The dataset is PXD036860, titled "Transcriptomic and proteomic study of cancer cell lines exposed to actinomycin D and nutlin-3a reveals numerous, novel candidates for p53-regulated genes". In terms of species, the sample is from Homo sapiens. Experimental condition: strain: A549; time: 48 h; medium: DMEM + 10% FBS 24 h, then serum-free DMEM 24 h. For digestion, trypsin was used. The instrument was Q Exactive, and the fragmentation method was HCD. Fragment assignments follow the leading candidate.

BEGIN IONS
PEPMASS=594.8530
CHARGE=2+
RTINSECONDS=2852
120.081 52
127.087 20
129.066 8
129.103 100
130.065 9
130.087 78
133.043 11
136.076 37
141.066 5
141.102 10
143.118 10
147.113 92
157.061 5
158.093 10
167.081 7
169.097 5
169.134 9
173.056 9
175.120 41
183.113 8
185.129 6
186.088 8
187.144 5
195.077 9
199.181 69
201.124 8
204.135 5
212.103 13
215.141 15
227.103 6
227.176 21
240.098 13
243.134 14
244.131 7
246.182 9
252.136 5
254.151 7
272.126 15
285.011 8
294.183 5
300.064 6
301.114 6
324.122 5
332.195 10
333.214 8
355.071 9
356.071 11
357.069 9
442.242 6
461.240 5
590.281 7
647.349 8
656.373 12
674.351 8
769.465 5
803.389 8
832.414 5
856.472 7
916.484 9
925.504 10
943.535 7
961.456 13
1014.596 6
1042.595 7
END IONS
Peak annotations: y1-H2O at 129.10 | y1-NH3 at 130.09 | y1 at 147.11 | y2 at 246.18 | y3 at 333.21 | b3 at 442.24 | b5 at 656.37 | b6 at 769.47 | b8-H2O at 925.50 | b8 at 943.54 | a9 at 1014.60 | b9 at 1042.60
First choice: (cam)-RIDITLSSVK
Match probability: 0.50
Other candidates: RID(cam)ITLSSVK, 0.15; other, 0.35
Positional isomers that this scan does not fully resolve.
Neutral mass: 1187.691 Da